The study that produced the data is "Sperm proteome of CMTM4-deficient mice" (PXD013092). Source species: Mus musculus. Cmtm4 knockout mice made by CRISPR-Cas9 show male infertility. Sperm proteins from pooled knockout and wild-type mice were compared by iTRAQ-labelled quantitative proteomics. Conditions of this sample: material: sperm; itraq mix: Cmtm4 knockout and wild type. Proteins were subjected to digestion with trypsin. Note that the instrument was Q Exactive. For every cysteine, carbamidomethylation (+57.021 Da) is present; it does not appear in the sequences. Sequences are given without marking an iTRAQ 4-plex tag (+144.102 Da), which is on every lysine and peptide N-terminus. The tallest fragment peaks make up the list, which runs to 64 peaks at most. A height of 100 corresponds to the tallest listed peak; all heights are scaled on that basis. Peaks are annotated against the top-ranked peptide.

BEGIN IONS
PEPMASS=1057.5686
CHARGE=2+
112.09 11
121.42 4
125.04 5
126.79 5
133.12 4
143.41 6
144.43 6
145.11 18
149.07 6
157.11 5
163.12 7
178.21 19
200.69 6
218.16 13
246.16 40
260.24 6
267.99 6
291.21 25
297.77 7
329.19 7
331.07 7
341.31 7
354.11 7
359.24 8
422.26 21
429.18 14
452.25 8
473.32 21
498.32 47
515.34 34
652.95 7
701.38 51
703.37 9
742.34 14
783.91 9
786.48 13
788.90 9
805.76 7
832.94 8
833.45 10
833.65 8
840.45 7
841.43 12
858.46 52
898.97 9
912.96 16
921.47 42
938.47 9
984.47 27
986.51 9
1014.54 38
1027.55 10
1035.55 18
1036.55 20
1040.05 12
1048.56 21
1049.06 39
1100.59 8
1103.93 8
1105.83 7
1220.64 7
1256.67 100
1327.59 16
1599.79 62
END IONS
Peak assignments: {"y1": 291.21, "y2": 422.26, "y8": 1014.54, "y10": 1256.67, "y13": 1599.79, "b1": 246.16, "b2": 359.24, "b3": 515.34, "b6": 858.46, "b8": 1100.59, "b3-NH3": 498.32, "b6-H2O": 840.45, "b6-NH3": 841.43, "b13-NH3++": 788.90, "a1": 218.16, "parent-H2O++": 1048.56, "parent-NH3++": 1049.06, "imm R-NH3": 112.09, "cleaved tag": 145.11}
Top candidate: TIRPMDIEAIEASVMK + a sodium ion in place of a proton (+21.982 Da) (site open)
Conf.: 40%
Alternative assignments: n/a
Observed mass: 2113.123 Da